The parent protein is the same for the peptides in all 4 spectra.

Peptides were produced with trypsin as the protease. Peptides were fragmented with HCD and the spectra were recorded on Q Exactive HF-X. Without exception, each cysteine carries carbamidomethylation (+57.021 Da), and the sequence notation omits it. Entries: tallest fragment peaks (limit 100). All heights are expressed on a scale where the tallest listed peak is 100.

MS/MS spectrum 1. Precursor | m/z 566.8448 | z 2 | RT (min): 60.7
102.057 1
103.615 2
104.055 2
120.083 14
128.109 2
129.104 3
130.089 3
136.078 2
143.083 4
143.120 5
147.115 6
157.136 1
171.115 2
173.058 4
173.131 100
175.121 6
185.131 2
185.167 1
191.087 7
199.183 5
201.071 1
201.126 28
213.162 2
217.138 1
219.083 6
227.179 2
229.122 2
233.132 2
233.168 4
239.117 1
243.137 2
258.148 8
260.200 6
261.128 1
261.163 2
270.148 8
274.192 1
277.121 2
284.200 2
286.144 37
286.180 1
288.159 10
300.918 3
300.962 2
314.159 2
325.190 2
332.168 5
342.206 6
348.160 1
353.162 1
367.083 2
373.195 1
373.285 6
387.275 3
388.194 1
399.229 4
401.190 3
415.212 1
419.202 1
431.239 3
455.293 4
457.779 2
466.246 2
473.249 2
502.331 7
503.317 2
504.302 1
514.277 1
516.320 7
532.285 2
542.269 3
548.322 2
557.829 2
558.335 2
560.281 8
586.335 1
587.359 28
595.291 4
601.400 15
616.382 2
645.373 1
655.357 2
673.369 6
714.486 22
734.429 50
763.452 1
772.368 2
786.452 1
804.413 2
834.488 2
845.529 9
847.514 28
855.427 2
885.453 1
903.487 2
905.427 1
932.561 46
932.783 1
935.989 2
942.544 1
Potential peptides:
#1 SLSMLVEIIK (99%)
Assignments: 173.13: a2, 932.56: y8, 201.13: b2, 714.49: y6, 601.40: y5, 288.16: b3, 845.53: y7, 270.15: b3-H2O, 502.33: y4, 191.09: int SM-CO, 147.12: y1, 342.21: int LVE, 373.29: y3, 219.08: int SM, 260.20: y2, 199.18: int II-CO, 332.17: int LSM, 455.29: int LVEI, 431.24: int SMLV, 129.10: y1-H2O, 401.19: b4-H2O, 130.09: y1-NH3, 227.18: int II, 243.14: int EI, 473.25: int MLVE, 558.34: parent-NH3++, 532.29: b5, 104.06: imm M, 213.16: int LV, 229.12: int VE, 457.78: y8-H2O++, 314.16: int LSM-H2O, 102.06: imm E, 185.17: int LV-CO, 419.20: b4, 514.28: b5-H2O, 201.07: int SM-H2O
Another precursor seems to contribute: DGLLFAEIVR [z=2] - 173.06: b2, 175.12: y1, 274.19: y2, 286.14: b3, 387.28: y3, 399.23: b4, 516.32: y4, 587.36: y5, 734.43: y6, 847.51: y7

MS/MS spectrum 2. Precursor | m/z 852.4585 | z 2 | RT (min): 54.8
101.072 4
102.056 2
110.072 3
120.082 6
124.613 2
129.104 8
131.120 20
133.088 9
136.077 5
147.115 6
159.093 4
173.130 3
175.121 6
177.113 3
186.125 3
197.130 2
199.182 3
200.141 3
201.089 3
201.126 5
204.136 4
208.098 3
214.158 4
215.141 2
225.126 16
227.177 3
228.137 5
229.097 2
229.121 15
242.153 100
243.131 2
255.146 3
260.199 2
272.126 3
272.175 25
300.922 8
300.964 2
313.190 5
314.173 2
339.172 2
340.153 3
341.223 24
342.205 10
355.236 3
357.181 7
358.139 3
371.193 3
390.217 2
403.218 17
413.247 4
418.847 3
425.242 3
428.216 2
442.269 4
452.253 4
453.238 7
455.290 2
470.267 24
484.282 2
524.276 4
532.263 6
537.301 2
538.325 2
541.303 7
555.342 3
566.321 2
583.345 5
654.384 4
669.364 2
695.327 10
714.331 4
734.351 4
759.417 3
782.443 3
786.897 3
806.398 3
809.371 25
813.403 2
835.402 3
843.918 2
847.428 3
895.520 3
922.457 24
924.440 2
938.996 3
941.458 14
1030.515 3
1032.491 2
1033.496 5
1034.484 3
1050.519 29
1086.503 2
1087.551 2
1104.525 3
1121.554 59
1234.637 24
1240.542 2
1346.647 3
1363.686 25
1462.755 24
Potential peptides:
#1 LQVEIAQLNYEMPR (99%)
Assignments: 242.15: b2, 1121.55: y9, 1050.52: y8, 1363.69: y11, 809.37: y6, 272.18: y2, 1462.76: y12, 1234.64: y10, 341.22: b3, 922.46: y7, 470.27: b4, 403.22: y3, 225.13: b2-NH3, 229.12: int VE, 342.21: int VEI, 695.33: y5, 357.18: int QVE, 453.24: b4-NH3, 532.26: y4, 175.12: y1, 228.14: int QV, 1033.50: y8-NH3, 313.19: int IAQ, 201.13: int VE-CO, 136.08: imm Y, 214.16: a2, 413.25: int VEIA, 101.07: imm Q, 452.25: b4-H2O, 654.38: b6, 442.27: a4, 1104.53: y9-NH3, 1346.65: y11-NH3, 255.15: y2-NH3, 200.14: int QV-CO, 314.17: int EIA, 102.06: imm E, 339.17: int QVE-H2O, 566.32: b5-NH3

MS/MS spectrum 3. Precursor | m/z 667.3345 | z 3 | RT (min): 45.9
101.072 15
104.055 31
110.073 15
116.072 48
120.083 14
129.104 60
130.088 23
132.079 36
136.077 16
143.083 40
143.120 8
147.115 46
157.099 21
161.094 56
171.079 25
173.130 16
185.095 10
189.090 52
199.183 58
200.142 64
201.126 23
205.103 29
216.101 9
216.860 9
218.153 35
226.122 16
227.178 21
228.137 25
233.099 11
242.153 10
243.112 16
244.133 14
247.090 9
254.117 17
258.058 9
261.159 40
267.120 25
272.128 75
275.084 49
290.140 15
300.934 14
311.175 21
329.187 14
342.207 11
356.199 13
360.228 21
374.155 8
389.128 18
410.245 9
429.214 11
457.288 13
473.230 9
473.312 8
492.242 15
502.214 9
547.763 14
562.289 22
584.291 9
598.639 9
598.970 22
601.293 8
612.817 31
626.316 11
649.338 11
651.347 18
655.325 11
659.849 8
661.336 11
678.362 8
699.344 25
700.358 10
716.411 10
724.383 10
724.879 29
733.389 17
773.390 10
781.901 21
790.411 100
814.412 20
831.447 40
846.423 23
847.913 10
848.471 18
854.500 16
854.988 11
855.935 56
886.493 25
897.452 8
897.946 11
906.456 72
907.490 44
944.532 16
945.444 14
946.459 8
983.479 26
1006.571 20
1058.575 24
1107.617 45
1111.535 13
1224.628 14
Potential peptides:
#1 STTMNQLLQHFHSQEAK (99%)
Assignments: 790.41: y13++, 272.13: b3-H2O, 906.46: y15++, 200.14: y2-H2O, 129.10: y1-H2O, 199.18: int LL-CO, 161.09: a2, 855.94: y14++, 189.09: b2, 147.12: y1, 218.15: y2, 612.82: y10++, 104.06: imm M, 205.10: int TM-CO, 724.88: y12-NH3++, 983.48: y8, 699.34: y6, 171.08: b2-H2O, 201.13: y2-NH3, 846.42: y7, 130.09: y1-NH3, 562.29: y5, 227.18: int LL, 781.90: y13-NH3++, 733.39: y12++, 243.11: int NQ, 290.14: b3, 110.07: imm H, 492.24: y8++, 101.07: imm Q, 1224.63: y10, 329.19: y3-H2O, 120.08: imm F, 547.76: y9-NH3++, 1111.54: y9, 356.20: int NQL, 897.95: y15-NH3++, 661.34: parent-H2O+++, 233.10: int TM, 242.15: int QL, 724.38: y12-H2O++, 216.10: int SQ, 897.45: y15-H2O++, 374.16: int MNQ

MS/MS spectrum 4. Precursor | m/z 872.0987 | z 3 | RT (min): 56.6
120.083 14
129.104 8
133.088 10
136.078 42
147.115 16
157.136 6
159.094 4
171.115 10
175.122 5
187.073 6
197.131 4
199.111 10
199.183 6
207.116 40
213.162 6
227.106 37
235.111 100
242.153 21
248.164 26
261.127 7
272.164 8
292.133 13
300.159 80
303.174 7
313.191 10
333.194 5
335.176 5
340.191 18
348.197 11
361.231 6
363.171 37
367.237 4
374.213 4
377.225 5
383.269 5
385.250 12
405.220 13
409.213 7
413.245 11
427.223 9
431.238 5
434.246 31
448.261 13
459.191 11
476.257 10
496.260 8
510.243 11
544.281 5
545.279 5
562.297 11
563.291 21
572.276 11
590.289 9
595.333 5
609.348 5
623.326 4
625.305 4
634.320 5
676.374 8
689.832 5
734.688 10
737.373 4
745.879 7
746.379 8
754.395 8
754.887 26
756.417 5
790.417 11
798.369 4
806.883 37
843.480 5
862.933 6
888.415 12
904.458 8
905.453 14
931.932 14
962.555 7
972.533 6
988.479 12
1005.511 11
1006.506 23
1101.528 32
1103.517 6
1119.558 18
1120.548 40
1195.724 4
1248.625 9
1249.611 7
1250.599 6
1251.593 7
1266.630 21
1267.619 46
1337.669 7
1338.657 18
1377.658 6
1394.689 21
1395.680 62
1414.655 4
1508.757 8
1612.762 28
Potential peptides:
#1 ADLIPEISYPTYEDNHFIYSAR (99%)
Assignments: 300.16: b3, 136.08: imm Y, 806.88: y13++, 1101.53: y18++, 1612.76: y13, 340.19: int IPE, 931.93: y15++, 120.08: imm F, 888.42: y14++, 988.48: y16++, 385.25: a4, 413.25: b4, 427.22: int PEIS, 590.29: int PEISY, 272.16: a3, 496.26: y4, 1251.59: y10, 187.07: b2, 756.42: y6, 609.35: y5, 175.12: y1, 333.19: y3, 1414.66: y11, 798.37: y13-NH3++
Another precursor seems to contribute: YAIGAFNTNNLEWTK [z=2] - 147.12: y1, 235.11: b2, 248.16: y2, 348.20: b3, 405.22: b4, 434.25: y3, 476.26: b5, 563.29: y4, 623.33: b6, 676.37: y5, 737.37: b7, 790.42: y6, 1005.51: y8, 1119.56: y9, 1266.63: y10, 1337.67: y11, 1394.69: y12

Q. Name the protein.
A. GTPase HflX (hflX, A0AAW9JKV7, Carnobacterium maltaromaticum).

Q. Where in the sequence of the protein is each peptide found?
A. LQVEIAQLNYEMPR (116-129), STTMNQLLQHFHSQEAK (208-224), ADLIPEISYPTYEDNHFIYSAR (323-344), SLSMLVEIIK (348-357).

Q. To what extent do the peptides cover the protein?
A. The covered part amounts to 63 of 420 residues (15%).